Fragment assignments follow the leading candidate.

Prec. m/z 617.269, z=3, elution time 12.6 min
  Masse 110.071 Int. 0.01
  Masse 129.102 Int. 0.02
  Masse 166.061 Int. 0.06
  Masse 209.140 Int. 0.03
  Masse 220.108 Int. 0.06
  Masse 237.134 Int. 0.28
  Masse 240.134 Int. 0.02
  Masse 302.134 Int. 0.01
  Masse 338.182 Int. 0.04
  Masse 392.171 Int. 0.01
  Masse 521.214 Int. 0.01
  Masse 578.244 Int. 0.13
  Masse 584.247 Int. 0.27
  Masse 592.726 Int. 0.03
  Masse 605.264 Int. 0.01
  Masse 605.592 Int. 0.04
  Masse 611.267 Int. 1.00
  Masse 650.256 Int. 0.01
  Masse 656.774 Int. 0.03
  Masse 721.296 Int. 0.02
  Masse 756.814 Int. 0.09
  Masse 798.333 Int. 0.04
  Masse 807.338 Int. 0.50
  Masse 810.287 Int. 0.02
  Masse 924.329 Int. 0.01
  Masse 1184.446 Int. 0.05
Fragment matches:
110.071	imm. H
209.140	a2
237.134	b2
302.134	internal TAE
338.182	b3
392.171	y3
521.214	y4
584.247	y14+++
592.726	y9++
611.267	parent-H2O+++
650.256	y5
656.774	y10++
721.296	y11++
756.814	y12++
798.333	y13-H2O++
807.338	y13++
810.287	y6
924.329	y7
1184.446	y9
Sequences that fit: {"VHTAEKPYNC[Carbamidomethyl]EEC[Carbamidomethyl]GR": 0.99}
Modifications: carbamidomethylation on C10 and carbamidomethylation on C13
Molecular formula: C75H116N24O27S2
Share of listed intensity explained: 88%
Residues whose order the peaks leave open: P7-Y8, C13-R15

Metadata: Recorded for this sample: run type: standard. The data were collected using HCD fragmentation. The sample consists of synthetic peptides.